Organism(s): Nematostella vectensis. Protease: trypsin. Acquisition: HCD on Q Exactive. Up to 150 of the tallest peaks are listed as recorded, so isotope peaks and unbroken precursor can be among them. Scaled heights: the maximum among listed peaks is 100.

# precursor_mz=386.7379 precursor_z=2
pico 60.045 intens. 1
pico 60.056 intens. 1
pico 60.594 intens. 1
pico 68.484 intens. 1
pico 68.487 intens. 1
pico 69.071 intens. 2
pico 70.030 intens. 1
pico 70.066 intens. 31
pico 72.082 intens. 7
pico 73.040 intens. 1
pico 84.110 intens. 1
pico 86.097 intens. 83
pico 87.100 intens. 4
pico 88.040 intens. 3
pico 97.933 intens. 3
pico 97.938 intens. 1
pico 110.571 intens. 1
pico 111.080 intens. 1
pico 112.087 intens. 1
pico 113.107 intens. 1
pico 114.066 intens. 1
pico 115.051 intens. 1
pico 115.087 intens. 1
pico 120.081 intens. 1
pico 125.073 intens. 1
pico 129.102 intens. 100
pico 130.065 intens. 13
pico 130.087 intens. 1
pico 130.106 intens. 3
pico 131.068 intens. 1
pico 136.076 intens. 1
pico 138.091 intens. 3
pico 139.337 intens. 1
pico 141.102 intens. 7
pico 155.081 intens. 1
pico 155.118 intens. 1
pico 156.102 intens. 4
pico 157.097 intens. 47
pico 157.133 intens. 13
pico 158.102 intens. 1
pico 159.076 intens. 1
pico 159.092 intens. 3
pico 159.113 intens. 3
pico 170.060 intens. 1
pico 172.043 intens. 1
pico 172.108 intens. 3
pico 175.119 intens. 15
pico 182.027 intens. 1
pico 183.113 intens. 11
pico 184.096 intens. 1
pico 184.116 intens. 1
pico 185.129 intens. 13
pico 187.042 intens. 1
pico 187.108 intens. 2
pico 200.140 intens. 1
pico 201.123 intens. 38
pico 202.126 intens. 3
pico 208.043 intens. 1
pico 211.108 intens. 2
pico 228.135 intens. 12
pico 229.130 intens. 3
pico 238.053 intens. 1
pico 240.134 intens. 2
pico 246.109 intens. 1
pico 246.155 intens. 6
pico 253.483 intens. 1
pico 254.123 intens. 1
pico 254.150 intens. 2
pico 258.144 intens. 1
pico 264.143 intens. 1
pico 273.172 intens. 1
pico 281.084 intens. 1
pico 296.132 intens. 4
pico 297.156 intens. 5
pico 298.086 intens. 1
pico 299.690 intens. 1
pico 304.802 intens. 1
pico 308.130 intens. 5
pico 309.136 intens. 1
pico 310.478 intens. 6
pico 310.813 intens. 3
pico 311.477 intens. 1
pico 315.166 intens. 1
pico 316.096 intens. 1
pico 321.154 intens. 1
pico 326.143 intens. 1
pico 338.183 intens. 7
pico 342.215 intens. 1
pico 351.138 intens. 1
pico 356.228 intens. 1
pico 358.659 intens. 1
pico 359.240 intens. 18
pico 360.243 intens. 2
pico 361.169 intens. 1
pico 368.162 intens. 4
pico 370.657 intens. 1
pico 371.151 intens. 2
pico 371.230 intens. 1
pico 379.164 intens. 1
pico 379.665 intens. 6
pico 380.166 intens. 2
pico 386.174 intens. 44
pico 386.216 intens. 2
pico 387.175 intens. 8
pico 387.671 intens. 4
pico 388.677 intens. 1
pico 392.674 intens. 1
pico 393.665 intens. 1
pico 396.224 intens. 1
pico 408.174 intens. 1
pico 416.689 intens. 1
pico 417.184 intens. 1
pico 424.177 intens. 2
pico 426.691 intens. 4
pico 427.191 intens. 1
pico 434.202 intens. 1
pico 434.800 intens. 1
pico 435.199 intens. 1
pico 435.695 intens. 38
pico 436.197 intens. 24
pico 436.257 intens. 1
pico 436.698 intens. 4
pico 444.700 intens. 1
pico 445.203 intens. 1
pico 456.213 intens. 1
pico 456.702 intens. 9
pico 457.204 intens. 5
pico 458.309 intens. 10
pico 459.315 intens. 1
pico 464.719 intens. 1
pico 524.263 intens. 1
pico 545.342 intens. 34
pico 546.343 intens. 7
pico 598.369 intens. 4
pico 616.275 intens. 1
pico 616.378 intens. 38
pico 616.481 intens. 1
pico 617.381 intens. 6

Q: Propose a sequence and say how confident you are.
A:
#1 GVTGVIAR [0.99]

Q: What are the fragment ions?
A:
- a2, 129.102
- Imm-L/I, 86.097
- b2, 157.097
- y6, 616.378
- internal VT, 201.123
- y3, 359.240
- y1, 175.119
- internal IA, 185.129
- internal IA-CO, 157.133
- internal VT-H2O, 183.113
- y4, 458.309
- Imm-V, 72.082
- y2, 246.155
- y6 13C, 617.381
- b4-H2O, 297.156
- y6-H2O, 598.369
- Imm-L/I 13C, 87.100
- internal VT 13C, 202.126
- y2-NH3, 229.130
- a2 13C, 130.106
- b3-H2O, 240.134
- y3 13C, 360.243
- Imm-R-NH3, 112.087
- b2 13C, 158.102
- b5-H2O, 396.224
- y3-NH3, 342.215
- y4 13C, 459.315
- b4, 315.166
- b3, 258.144
- internal VT-H2O 13C, 184.116
- internal TGVI, 371.230
- y6-H2O++, 299.690
- internal TG, 159.076

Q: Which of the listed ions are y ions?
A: y1, y2, y3, y4 and y6.

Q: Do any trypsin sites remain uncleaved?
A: There are none.

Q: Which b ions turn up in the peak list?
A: b2, b3 and b4.